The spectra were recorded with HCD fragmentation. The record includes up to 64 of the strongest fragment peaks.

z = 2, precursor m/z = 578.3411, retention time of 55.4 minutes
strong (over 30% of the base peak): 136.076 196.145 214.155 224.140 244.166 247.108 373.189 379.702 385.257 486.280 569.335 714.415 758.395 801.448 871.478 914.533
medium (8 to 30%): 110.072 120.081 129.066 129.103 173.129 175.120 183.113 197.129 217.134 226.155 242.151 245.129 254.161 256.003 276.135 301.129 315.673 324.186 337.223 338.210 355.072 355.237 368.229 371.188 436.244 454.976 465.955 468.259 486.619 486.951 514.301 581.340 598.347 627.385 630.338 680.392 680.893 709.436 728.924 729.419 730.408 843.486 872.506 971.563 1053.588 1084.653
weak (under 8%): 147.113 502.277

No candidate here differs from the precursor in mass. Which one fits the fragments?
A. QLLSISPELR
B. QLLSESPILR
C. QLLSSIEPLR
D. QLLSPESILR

Choice C (QLLSSIEPLR). b and y ions with a match: 7 for A, 6 for B, 9 for C and 6 for D.

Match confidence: confident
Explained peaks:
mz,ion
801.448,y7
914.533,y8
214.155,a2
385.257,y3
714.415,y6
569.335,prec-H2O++
224.140,b2-H2O
514.301,y4
627.385,y5
175.120,y1
242.151,b2
355.237,b3
338.210,b3-NH3
368.229,y3-NH3
337.223,b3-H2O